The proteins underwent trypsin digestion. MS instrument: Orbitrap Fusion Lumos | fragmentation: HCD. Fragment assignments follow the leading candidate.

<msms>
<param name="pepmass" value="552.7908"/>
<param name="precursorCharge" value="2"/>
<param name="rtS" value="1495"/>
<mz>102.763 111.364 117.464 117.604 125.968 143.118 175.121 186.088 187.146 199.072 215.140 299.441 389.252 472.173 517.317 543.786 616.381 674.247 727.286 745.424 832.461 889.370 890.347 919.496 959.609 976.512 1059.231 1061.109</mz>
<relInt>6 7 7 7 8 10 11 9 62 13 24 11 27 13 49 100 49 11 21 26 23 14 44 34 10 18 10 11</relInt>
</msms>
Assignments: 175.12: y1 +R | 389.25: y3 +TL | 517.32: y4 +Q | 616.38: y5 +V | 745.42: y6 +E | 832.46: y7 +S | 919.50: y8 +S | 976.51: y9 +G | 186.09: b2 +QG | 472.17: b5-NH3 | 543.79: precursor-H2O++ | 187.15: internal-TL-CO | 215.14: internal-TL
Peptide candidates: {"QGSSEVQTLR": "confident"}
Molecular formula: C44H77N15O18
Calculated monoisotopic mass: 1103.5571 Da
Intensity explained: 70%
Precursor neutral mass: 1103.567 Da
Order not shown by the fragments: T8-L9